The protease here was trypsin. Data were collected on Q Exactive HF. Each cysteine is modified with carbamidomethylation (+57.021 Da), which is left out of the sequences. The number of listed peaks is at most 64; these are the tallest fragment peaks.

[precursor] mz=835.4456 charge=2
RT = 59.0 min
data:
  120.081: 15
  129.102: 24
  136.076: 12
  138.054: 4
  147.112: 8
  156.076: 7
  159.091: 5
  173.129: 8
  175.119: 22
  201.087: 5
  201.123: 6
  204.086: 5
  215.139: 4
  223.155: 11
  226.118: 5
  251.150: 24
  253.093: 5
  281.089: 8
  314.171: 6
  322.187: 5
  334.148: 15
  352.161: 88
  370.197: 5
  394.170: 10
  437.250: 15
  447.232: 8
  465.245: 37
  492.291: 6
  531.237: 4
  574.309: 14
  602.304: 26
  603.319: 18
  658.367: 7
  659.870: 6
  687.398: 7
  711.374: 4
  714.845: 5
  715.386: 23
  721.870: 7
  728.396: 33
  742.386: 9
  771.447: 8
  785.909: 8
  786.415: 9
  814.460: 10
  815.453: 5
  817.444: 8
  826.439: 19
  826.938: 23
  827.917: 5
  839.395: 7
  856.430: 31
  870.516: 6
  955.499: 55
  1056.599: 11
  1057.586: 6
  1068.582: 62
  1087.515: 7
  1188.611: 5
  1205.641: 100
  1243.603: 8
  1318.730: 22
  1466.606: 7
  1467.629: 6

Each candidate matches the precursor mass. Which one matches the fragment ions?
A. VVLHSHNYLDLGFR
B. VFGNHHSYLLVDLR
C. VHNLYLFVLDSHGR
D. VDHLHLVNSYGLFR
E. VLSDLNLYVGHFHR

Candidate D, VDHLHLVNSYGLFR. Matched b and y fragment ions: 4 for A, 2 for B, 2 for C, 18 for D and 2 for E.

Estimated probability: 0.99
Annotation:
120.081	imm. F
136.076	imm. Y
175.119	y1
223.155	internal HL-CO
251.150	internal HL
253.093	internal DH
322.187	y2
334.148	b3-H2O
352.161	b3
437.250	a4
447.232	b4-H2O
465.245	b4
492.291	y4
574.309	a5
602.304	b5
603.319	y10²⁺
659.870	y11²⁺
687.398	a6
715.386	b6
728.396	y12²⁺
742.386	y6
785.909	y13²⁺
786.415	y13²⁺ iso1
814.460	b7
826.439	parent-H2O²⁺
826.938	parent-NH3²⁺
856.430	y7
955.499	y8
1068.582	y9
1188.611	y10-NH3
1205.641	y10
1318.730	y11
Another precursor seems to contribute: EALIGVFTHTAPEER (2+, m/z 835.43): b2 201.087, b3 314.171, y7 839.395, y9 1087.515, y11 1243.603